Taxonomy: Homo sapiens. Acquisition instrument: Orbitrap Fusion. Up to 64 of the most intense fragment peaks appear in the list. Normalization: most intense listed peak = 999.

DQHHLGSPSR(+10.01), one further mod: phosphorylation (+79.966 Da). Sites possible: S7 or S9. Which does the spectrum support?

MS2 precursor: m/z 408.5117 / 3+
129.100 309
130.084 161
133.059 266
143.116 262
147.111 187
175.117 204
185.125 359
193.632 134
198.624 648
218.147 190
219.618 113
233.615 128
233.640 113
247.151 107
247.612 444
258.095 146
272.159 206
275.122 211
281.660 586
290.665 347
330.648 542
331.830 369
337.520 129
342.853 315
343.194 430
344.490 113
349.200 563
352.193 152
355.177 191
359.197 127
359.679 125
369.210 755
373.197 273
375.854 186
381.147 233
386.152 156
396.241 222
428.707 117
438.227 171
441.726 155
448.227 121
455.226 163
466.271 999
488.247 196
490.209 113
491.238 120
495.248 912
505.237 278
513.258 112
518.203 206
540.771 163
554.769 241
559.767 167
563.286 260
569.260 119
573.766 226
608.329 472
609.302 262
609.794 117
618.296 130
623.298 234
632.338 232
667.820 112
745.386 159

S7 carries the modification: DQHHLGS(+79.97)PSR(+10.01). S7 fits y2 at 272.159 and y3 at 369.210; the alternative, S9, fails to.

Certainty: 0.99
Peak labels: 185.125 (y1) | 272.159 (y2) | 369.210 (y3) | 381.147 (b3) | 518.203 (b4) | 352.193 (y3-NH3) | 438.227 (y4-H3PO4) | 219.618 (y4-H3PO4++) | 495.248 (y5-H3PO4) | 608.329 (y6-H3PO4) | 745.386 (y7-H3PO4) | 373.197 (y7-H3PO4++) | 441.726 (y8-H3PO4++) | 490.209 (a4) | 375.854 (precursor-H3PO4+++)